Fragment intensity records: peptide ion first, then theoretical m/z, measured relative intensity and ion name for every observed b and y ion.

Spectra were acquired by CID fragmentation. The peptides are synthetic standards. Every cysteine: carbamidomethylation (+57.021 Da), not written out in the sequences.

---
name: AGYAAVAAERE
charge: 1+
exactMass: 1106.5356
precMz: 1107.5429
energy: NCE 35
mzs: [363.17, 433.20, 434.20, 504.24, 533.27, 575.28, 604.31, 674.35, 675.35, 745.38, 804.39, 816.42, 960.49, 979.48, 1036.51]
intensities: [800, 300, 2900, 800, 2300, 1000, 2300, 900, 1400, 1200, 1300, 1300, 10000, 3899, 500]
assignment: ["b4", "y3", "b5", "y4", "b6", "y5", "b7", "y6", "b8", "y7", "b9", "y8", "b10", "y9", "y10"]

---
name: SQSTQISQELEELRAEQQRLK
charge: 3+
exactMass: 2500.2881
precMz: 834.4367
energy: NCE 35
mzs: [514.80, 571.34, 635.86, 645.32, 672.42, 700.39, 756.93, 801.46, 815.41, 821.45, 885.48, 928.99, 985.54, 1049.57, 1100.09, 1102.54, 1143.61, 1178.10]
intensities: [200, 200, 300, 300, 100, 300, 1200, 200, 100, 200, 700, 6699, 4500, 2600, 3601, 100, 10000, 200]
assignment: ["y8++", "y9++", "y10++", "b6", "y5", "y11++", "y12++", "y6", "b14++", "y13++", "y14++", "y15++", "y16++", "y17++", "y18++", "b10", "y19++", "b20++"]

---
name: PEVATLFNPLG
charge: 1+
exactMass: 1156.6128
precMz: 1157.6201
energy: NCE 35
mzs: [326.17, 397.21, 400.22, 498.26, 547.29, 611.34, 660.37, 758.41, 761.42, 832.46, 872.45, 931.52, 969.50, 1082.59]
intensities: [300, 800, 300, 700, 600, 2800, 700, 3899, 1200, 700, 10000, 500, 1500, 3401]
assignment: ["b3", "b4", "y4", "b5", "y5", "b6", "y6", "b7", "y7", "y8", "b8", "y9", "b9", "b10"]

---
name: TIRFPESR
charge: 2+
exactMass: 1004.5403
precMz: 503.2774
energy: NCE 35
mzs: [175.12, 215.14, 244.63, 262.15, 371.24, 372.71, 391.19, 396.21, 416.22, 452.75, 488.25, 518.31, 615.36, 635.31, 744.40, 791.42, 831.44]
intensities: [700, 300, 400, 7700, 800, 300, 200, 400, 200, 400, 2000, 400, 300, 1200, 10000, 100, 700]
assignment: ["y1", "b2", "y4++", "y2", "b3", "b6++", "y3", "y6++", "b7++", "y7++", "y4", "b4", "b5", "y5", "b6", "y6", "b7"]